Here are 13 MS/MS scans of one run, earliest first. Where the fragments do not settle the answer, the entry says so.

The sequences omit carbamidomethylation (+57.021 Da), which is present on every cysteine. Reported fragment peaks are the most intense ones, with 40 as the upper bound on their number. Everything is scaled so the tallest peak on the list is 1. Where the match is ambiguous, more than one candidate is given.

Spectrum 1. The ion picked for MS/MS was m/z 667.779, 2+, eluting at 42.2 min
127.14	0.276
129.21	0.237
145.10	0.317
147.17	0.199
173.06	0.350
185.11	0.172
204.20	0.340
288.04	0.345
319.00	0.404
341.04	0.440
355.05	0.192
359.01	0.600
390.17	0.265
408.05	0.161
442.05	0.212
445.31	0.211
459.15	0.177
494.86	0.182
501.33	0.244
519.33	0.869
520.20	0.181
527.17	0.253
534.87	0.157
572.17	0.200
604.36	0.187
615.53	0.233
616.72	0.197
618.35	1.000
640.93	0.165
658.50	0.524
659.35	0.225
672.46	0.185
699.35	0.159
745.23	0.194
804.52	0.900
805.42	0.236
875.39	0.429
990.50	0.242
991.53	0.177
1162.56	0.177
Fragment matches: y1 147.17, y2 204.20, y3 319.00, y4 390.17, y5 519.33, y6 618.35, y7 804.52, y8 875.39, y9 990.50, y11 1162.56, b2 173.06, b3 288.04, y1-H2O 129.21, y5-H2O 501.33, b5-H2O 442.05, b7-H2O 699.35, a2 145.10, p-H2O++ 658.50, y5 iso1 520.20, y7 iso1 805.42, y9 iso1 991.53
Candidate: GDN[+0.9840]GDAWVEADGK [0.98]
Elemental formula: C55H79N15O24
Cleavages seen: 11 of 12
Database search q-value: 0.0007
Source protein: Chaperone protein DnaK (dnaK, A9W6R7)
Neutral mass: 1333.543 Da

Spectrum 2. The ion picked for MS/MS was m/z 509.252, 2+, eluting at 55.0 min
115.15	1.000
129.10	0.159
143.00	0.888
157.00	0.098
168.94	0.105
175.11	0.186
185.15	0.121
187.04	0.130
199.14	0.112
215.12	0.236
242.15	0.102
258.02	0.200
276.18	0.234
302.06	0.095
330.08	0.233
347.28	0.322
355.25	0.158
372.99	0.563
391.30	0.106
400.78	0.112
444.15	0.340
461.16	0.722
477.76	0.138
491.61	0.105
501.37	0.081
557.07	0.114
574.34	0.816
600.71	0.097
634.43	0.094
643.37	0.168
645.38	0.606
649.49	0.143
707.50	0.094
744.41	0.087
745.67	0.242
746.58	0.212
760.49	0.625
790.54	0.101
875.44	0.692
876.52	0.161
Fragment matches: y1 175.11, y2 276.18, y3 347.28, y4 461.16, y5 574.34, y6 645.38, y7 760.49, y8 875.44, b1 143.00, b2 258.02, b3 372.99, b4 444.15, b5 557.07, y1-H2O 157.00, y3-NH3 330.08, b3-H2O 355.25, a1 115.15, y8 iso1 876.52
Candidate: [+43.0058]-VDDALNATR [0.85]; else none of these [0.15]
Elemental formula: C40H68N14O17
Cleavages seen: 8 of 8
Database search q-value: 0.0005
Neutral mass: 1016.489 Da

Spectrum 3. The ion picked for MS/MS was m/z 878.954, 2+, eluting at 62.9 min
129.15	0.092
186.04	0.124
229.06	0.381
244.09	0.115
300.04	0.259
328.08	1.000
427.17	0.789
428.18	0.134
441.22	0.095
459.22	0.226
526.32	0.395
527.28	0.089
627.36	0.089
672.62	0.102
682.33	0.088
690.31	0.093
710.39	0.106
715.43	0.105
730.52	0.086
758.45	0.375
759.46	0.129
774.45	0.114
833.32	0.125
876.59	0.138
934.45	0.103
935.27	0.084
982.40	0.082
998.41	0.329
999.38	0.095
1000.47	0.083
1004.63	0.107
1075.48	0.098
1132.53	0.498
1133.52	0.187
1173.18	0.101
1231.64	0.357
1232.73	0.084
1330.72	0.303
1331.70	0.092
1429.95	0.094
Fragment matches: y7 690.31, y8 876.59, y9 1004.63, y10 1075.48, y11 1132.53, y12 1231.64, y13 1330.72, y14 1429.95, y14++ 715.43, b2 229.06, b3 328.08, b4 427.17, b5 526.32, b7 682.33, y1-H2O 129.15, y2-H2O 186.04, a3 300.04, b4 iso1 428.18, b5 iso1 527.28, y11 iso1 1133.52, y12 iso1 1232.73, y13 iso1 1331.70
Candidate: [+43.0058]-ANVVVVGAQWGDEGKGK [0.85]; else none of these [0.15]
Elemental formula: C76H121N23O25
Cleavages seen: 9 of 16
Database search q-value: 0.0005
Source protein: Adenylosuccinate synthetase (purA, B7L289)
Neutral mass: 1755.893 Da

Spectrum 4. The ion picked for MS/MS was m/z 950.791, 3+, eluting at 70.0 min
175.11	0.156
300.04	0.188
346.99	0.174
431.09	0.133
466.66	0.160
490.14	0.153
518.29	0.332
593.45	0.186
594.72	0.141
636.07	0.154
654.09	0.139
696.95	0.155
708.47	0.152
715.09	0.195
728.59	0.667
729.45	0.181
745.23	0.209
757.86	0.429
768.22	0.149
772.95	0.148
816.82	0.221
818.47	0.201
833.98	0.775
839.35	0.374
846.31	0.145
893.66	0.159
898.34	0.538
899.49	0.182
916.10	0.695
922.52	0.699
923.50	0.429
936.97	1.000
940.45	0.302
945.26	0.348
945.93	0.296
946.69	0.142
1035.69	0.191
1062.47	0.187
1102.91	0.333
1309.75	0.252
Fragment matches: y1 175.11, y6 518.29, y8 728.59, y10 922.52, y11 1035.69, y14+++ 431.09, y20++ 916.10, y21+++ 654.09, y22+++ 696.95, y27+++ 898.34, b3 346.99, b15++ 816.82, b20++ 1062.47, b20+++ 708.47, b6-H2O 745.23, p-H2O+++ 945.26, y8 iso1 729.45, y10 iso1 923.50
Candidate: [+43.0058]-DMGWDDEKVNVNGGAIAIGHPIGASGAR [0.25]; else none of these [0.75]
Neutral mass: 2849.351 Da

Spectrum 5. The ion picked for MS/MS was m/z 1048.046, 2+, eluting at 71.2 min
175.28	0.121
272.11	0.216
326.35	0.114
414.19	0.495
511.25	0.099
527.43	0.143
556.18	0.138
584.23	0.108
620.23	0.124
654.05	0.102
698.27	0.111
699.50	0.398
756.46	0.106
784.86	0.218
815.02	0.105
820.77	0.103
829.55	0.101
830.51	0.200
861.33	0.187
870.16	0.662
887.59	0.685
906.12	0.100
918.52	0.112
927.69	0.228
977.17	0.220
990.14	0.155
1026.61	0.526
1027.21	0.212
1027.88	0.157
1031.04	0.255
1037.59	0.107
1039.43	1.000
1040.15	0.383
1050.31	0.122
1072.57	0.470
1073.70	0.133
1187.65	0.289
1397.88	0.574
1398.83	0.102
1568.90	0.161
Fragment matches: y1 175.28, y5 620.23, y7 830.51, y8 887.59, y10 1072.57, y11 1187.65, y13 1397.88, y13++ 699.50, y14++ 756.46, y15 1568.90, y15++ 784.86, y17++ 870.16, y18++ 927.69, y19++ 977.17, b4 414.19, b5 527.43, b6 584.23, b7 698.27, y18-H2O++ 918.52, a6 556.18, p-H2O++ 1039.43, y10 iso1 1073.70, y13 iso1 1398.83
Candidate: [+43.0058]-VVDGLGNPIDGKGPIQSTER [0.85]; else none of these [0.15]
Elemental formula: C88H147N27O32
Cleavages seen: 13 of 19
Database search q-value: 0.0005
Source protein: ATP synthase subunit alpha (atpA, A9W2R3)
Neutral mass: 2094.077 Da

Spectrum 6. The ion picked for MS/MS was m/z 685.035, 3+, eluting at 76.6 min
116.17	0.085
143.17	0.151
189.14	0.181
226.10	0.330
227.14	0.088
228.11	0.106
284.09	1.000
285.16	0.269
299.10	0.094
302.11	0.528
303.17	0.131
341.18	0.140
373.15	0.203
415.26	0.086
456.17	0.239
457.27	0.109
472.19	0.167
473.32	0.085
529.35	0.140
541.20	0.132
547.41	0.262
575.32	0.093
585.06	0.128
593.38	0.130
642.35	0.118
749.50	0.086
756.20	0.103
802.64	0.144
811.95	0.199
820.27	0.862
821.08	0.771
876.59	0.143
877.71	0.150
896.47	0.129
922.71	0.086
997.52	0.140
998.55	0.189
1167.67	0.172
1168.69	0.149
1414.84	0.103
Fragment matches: y2 284.09, y3 341.18, y4 456.17, y5 593.38, y7 749.50, y8 896.47, y9 997.52, y11 1167.67, y15++ 820.27, b2 189.14, b3 302.11, b4 415.26, b9++ or y13+++ 472.19, y5-H2O or y11-H2O++ 575.32, y16++ or b17-H2O++ 876.59, y11 iso1 1168.69
Candidate: STILPQFVGITFGVHN[+0.9840]GHK [0.90]
Elemental formula: C95H145N25O26
Cleavages seen: 11 of 18
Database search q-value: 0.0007
Source protein: Small ribosomal subunit protein uS19 (rpsS, A9W4Q5)
Neutral mass: 2052.083 Da

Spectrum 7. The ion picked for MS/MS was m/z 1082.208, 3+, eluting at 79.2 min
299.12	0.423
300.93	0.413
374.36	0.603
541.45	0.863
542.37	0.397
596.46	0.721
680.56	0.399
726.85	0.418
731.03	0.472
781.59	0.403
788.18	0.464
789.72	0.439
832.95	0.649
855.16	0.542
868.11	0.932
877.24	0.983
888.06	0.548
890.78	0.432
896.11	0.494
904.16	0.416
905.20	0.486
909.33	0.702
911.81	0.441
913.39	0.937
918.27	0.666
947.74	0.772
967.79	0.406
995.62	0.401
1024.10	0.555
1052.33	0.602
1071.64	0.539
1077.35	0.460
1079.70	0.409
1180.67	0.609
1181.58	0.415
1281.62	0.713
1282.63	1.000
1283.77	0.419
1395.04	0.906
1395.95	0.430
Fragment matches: y3 374.36, y7 913.39, y9++ 541.45, y10 1180.67, y11 1281.62, y18++ 995.62, y25+++ 905.20, y10 iso1 1181.58
Candidate: [+43.0058]-MKETAESHLGQPVTQAVITVPAYFNDAQR [0.35]; else none of these [0.65]
Neutral mass: 3243.602 Da

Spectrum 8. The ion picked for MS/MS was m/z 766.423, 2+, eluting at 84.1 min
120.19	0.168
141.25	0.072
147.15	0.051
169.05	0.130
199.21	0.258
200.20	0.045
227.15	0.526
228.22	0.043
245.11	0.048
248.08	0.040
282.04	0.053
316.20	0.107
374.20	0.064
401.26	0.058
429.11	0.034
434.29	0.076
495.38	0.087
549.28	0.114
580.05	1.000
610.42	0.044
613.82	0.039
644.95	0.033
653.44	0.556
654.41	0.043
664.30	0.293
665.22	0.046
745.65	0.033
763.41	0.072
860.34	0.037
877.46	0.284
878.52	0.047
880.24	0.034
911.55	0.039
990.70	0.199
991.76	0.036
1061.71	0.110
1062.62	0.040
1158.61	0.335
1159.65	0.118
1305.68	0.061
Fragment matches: y1 147.15, y2 248.08, y4 434.29, y5 549.28, y6 664.30, y7 763.41, y8 877.46, y9 990.70, y10 1061.71, y11 1158.61, y11++ 580.05, y12 1305.68, y12++ 653.44, b2 227.15, b3 374.20, y8-NH3 860.34, a2 199.21, imm. F 120.19, y6 iso1 665.22, y8 iso1 878.52, y9 iso1 991.76, y10 iso1 1062.62, y11 iso1 1159.65
Candidate: LLFPAINVN[+0.9840]DSVTK [0.98]
Elemental formula: C70H114N16O22
Cleavages seen: 11 of 13
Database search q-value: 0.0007
Source protein: Adenosylhomocysteinase (ahcY, A9VYP7)
Neutral mass: 1530.831 Da

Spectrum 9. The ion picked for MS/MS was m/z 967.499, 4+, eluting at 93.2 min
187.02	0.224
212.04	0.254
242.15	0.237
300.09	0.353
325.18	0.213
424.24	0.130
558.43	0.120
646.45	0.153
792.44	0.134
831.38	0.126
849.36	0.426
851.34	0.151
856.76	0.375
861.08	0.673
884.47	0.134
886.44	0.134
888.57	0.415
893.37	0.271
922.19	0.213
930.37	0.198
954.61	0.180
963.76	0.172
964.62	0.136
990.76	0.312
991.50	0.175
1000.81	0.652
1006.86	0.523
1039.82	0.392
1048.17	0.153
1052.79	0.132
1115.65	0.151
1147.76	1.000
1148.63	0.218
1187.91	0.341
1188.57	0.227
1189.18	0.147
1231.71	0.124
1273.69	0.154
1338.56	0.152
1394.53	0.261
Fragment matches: y6 646.45, y10 1115.65, y10++ 558.43, y17++ 893.37, y18++ 922.19, y19++ 990.76, y23++ 1187.91, y23+++ 792.44, y25+++ 849.36, y27++ 1394.53, b2 187.02, b3 300.09, b8 851.34, b16++ 831.38, b36+++ 1231.71
Candidate: DALQPNLVQTLEGNPALIHGGPFANIAHGCN[+0.9840]SVIATR [0.85]; else none of these [0.15]
Elemental formula: C168H268N50O53S
Cleavages seen: 13 of 36
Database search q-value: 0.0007
Source protein: Formate--tetrahydrofolate ligase (fhs, A9VZT0)
Neutral mass: 3865.967 Da

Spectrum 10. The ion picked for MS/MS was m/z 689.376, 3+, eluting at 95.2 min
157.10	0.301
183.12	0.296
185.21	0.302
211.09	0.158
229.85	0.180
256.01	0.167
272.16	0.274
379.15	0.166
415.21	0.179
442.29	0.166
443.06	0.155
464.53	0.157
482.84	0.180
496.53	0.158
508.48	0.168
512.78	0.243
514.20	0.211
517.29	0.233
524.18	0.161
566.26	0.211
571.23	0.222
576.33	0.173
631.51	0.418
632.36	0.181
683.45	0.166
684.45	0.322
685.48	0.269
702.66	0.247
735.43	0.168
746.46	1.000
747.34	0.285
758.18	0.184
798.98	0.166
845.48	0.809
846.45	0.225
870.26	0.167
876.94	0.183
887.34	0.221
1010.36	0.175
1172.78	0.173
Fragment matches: y5 517.29, y7 746.46, y8 845.48, y11 1172.78, y17++ 876.94, b2 185.21, b5 514.20, b7 684.45, b10-H2O++ 496.53, a2 or y1-H2O 157.10, y7 iso1 747.34, y8 iso1 846.45
Candidate: AIEAELGPIDVLVNN[+0.9840]AGITR [0.45]; else AIEAELGPIDVLVN[+0.9840]NAGITR [0.45]
Source protein: Acetoacetyl-CoA reductase (phbB, A0A1S1P0X8)
Neutral mass: 2065.106 Da

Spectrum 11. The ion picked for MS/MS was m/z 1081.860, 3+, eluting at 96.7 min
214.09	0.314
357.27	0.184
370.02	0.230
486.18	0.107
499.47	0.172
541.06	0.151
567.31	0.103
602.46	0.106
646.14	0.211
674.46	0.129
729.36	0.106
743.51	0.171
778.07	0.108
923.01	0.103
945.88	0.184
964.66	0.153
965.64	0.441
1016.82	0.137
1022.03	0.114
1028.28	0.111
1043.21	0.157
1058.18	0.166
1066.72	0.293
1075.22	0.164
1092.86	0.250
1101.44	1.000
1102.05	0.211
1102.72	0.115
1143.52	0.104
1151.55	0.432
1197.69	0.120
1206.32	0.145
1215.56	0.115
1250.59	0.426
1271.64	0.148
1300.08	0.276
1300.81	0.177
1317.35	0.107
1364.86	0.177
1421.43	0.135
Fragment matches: y9 1058.18, y13++ 743.51, y18++ 965.64, y19++ 1022.03, y21++ 1101.44, y24++ 1250.59, y25++ 1300.08, b2 214.09, b6 646.14, b10 1043.21, b27+++ 923.01, b4-H2O 370.02
Candidate: [+43.0058]-VASSEEVAQVGTISANGDKEIGEMIAHAMQK [0.35]; else none of these [0.65]
Neutral mass: 3242.558 Da

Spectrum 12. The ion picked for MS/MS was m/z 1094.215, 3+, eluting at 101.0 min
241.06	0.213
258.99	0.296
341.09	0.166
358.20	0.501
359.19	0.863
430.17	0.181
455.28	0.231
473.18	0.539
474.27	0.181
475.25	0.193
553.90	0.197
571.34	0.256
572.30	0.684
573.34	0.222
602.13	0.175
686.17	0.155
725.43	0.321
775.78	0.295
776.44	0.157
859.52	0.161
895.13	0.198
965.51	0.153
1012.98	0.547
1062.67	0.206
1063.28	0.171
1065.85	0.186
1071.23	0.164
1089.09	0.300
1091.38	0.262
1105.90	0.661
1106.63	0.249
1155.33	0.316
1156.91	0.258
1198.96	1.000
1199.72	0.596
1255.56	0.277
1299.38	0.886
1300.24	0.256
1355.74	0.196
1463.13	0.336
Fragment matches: y3 359.19, y4 474.27, y18++ 1012.98, y20++ 1105.90, y21++ 1155.33, y22++ 1198.96, y23++ 1255.56, b3 258.99, b4 358.20, b5 473.18, b6 572.30, b19++ 965.51, b21++ 1091.38, b3-H2O 241.06, b4-NH3 or y3-H2O 341.09, b6 iso1 573.34
Candidate: [+43.0058]-ASGVDVISLSVGEPDFDTPDHIKEAAIDAIR [0.35]; else none of these [0.65]
Neutral mass: 3279.623 Da

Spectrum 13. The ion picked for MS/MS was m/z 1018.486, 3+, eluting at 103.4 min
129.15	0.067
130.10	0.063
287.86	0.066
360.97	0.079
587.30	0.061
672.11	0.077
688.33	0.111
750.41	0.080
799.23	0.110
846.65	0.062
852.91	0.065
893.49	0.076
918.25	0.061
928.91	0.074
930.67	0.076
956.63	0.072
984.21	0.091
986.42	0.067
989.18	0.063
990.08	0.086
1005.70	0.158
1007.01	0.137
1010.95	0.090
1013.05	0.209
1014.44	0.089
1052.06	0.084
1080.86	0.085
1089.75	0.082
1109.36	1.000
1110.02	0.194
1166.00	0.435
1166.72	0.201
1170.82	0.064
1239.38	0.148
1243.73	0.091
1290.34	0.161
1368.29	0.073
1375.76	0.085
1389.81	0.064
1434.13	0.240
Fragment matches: y13++ 799.23, y15++ 930.67, y18++ 1080.86, y21++ 1239.38, y22++ 1290.34, b9 893.49, y1-H2O 129.15, b20++ or y19++ 1109.36, b21++ or y20++ 1166.00
Candidate: STNGDTFLGGEDFDN[+0.9840]RVVEYLTAEFKK [0.35]; else none of these [0.65]
Neutral mass: 3052.436 Da

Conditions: organism=Methylorubrum extorquens PA1. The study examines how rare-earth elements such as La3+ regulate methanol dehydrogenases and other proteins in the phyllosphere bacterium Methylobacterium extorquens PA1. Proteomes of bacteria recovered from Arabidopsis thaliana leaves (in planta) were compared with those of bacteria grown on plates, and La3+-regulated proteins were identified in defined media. The sample: strain: PA1; material: bacterial cells. The peptides come from proteins digested with trypsin. Setup: Orbitrap Fusion, HCD. Fragment tolerance: 0.5 m/z.